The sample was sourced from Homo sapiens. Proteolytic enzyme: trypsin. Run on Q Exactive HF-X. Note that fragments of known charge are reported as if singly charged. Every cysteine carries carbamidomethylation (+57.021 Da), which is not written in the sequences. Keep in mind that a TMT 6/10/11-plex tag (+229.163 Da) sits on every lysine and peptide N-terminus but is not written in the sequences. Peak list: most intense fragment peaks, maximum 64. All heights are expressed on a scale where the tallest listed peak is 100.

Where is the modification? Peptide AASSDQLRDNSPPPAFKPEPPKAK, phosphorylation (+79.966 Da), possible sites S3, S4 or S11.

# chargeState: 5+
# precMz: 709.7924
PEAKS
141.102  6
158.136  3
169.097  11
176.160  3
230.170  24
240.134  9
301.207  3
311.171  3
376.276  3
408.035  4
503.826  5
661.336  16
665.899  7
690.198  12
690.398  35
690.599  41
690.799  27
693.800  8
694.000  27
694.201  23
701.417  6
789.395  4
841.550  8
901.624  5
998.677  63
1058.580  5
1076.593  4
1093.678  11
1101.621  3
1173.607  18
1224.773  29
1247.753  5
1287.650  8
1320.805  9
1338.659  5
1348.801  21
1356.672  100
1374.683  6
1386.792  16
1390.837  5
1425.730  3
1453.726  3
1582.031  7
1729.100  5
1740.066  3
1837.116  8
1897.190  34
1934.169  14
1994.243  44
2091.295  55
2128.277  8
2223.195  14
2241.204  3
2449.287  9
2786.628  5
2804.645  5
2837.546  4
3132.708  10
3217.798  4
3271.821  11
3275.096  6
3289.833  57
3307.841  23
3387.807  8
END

Modification at S11 explains b5 at 661.336, b9 at 1173.607 and b10 at 1287.650; modification at S4 does not. Looking at b5 at 661.336, b9 at 1173.607 and b10 at 1287.650, the match is with S11, not with S3. The site turns out to be S11: AASSDQLRDNS[Phospho]PPPAFKPEPPKAK.

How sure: almost certain, 99%
Assigned peaks:
141.10	int(PA-CO)
169.10	int(PA)
230.17	tag ion
301.21	b1
376.28	y1
661.34	b5
690.20	prec-H3PO4⁵⁺
690.40	prec-H3PO4⁵⁺ isotope
690.60	prec-H3PO4⁵⁺ 2nd isotope
690.80	prec-H3PO4⁵⁺ 3rd isotope
789.40	b6
901.62	y4
998.68	y5
1058.58	b8
1173.61	b9
1224.77	y7
1287.65	b10
1356.67	b11-H3PO4
1453.73	b12-H3PO4
1582.03	y8
1729.10	y9
1897.19	y11
1994.24	y12
2091.30	y13
2223.20	b17-H3PO4
2449.29	b19-H3PO4
2786.63	y19-H3PO4